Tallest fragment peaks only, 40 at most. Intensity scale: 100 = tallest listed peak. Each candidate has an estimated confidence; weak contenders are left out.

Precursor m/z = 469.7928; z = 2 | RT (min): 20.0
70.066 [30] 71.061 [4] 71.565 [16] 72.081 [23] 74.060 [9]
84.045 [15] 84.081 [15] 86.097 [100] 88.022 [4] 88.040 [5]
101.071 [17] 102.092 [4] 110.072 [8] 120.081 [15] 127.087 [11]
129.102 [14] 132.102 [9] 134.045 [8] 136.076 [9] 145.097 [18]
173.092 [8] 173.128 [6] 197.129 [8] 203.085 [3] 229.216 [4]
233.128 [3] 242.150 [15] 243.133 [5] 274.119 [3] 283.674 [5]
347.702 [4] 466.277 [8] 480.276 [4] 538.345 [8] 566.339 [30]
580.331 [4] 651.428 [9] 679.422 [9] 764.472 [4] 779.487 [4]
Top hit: ARIPGALQI (prob. 90%)
Mods: none
Molecular formula: C42H75N13O11
Matched intensity: 53%
Bonds covered: 3 of 8
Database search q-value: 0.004
Organism: Homo sapiens
Measured neutral mass: 937.571 Da
Peak assignments: 70.066 is immonium P; 84.045 is immonium Q-NH3; 86.097 is immonium L/I; 101.071 is immonium Q; 132.102 is y1; 242.150 is y2-H2O; 243.133 is y2-NH3; 283.674 is b6++; 538.345 is a6; 566.339 is b6; 651.428 is a7; 679.422 is b7

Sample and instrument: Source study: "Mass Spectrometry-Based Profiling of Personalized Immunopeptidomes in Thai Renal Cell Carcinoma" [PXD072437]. Organism(s): Homo sapiens. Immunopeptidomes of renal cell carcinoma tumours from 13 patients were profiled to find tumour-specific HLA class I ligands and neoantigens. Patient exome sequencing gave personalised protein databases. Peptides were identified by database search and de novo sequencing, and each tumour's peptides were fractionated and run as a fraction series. Sample conditions: material: kidney tumour tissue; clinical group: renal cell carcinoma; extract: HLA class I immunopeptides (W6/32 immunoprecipitation); fraction: 4. No protease was used to prepare these peptides. The instrument in this experiment was Q Exactive HF.